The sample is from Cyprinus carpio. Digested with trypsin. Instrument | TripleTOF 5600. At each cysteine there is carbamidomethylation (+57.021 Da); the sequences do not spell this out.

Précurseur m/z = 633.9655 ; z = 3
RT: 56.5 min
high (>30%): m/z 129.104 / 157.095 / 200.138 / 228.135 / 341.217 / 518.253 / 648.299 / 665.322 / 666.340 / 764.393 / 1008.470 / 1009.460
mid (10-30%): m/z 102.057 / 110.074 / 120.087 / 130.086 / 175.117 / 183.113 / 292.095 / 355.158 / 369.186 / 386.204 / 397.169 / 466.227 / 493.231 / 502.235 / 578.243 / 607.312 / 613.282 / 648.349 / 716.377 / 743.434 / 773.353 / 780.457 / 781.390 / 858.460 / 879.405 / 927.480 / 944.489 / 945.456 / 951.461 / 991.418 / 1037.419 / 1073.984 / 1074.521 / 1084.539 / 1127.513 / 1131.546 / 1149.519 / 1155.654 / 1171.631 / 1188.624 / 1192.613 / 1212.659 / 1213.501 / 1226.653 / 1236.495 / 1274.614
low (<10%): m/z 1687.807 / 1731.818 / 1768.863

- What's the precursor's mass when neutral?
  M = (m/z − 1.00728) × 3 = 1898.875 Da.

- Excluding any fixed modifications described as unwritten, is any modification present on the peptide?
  Yes; oxidation on M6 and oxidation on M8.

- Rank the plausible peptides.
  NLLISM[Oxidation]GM[Oxidation]EDVFNEQK
Reliability: high, 99%

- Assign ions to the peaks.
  {"200.138": "a2", "518.253": "y4", "228.135": "b2", "341.217": "b3", "665.322": "y5", "648.299": "y5-NH3", "1008.470": "y8", "764.393": "y6", "130.086": "y1-NH3", "292.095": "internal SM[Oxidation]G", "386.204": "y3-H2O", "578.243": "y9++", "879.405": "y7", "991.418": "y8-NH3"}